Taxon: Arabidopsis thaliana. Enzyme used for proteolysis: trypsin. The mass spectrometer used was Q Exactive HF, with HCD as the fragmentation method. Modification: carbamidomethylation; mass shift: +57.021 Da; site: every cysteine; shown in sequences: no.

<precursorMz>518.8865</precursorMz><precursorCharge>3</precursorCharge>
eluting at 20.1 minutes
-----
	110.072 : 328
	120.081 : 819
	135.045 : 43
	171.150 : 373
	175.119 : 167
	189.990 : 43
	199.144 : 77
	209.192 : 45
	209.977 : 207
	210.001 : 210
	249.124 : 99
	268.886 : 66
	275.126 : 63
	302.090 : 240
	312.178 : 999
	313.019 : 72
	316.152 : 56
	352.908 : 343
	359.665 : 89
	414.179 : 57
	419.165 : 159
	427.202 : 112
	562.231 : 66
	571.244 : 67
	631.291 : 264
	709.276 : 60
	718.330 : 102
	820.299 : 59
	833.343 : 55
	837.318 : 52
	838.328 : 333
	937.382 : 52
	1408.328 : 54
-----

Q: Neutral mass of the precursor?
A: Take the m/z, subtract 1.00728, multiply what remains by 3, and you get 1553.638 Da.

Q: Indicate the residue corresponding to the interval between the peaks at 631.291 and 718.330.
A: Gap 87.039: serine (S), residue mass 87.032.

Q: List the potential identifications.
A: FEHHGNDSGFDHR
Assignment confidence: confident

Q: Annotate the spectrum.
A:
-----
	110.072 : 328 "imm. H"
	120.081 : 819 "imm. F"
	135.045 : 43 "?"
	171.150 : 373 "?"
	175.119 : 167 "y1"
	189.990 : 43 "?"
	199.144 : 77 "?"
	209.192 : 45 "?"
	209.977 : 207 "?"
	210.001 : 210 "?"
	249.124 : 99 "a2"
	268.886 : 66 "?"
	275.126 : 63 "internal HH"
	302.090 : 240 "?"
	312.178 : 999 "y2"
	313.019 : 72 "?"
	316.152 : 56 "y5^2"
	352.908 : 343 "?"
	359.665 : 89 "y6^2"
	414.179 : 57 "b3"
	419.165 : 159 "b7^2"
	427.202 : 112 "y3"
	562.231 : 66 "y10-18^2"
	571.244 : 67 "y10^2"
	631.291 : 264 "y5"
	709.276 : 60 "?"
	718.330 : 102 "y6"
	820.299 : 59 "b7-17"
	833.343 : 55 "y7"
	837.318 : 52 "b7"
	838.328 : 333 "?"
	937.382 : 52 "?"
	1408.328 : 54 "?"
-----

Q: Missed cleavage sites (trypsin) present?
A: It has none.

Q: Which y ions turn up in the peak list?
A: y1, y2, y3, y5, y6, y7 and y10.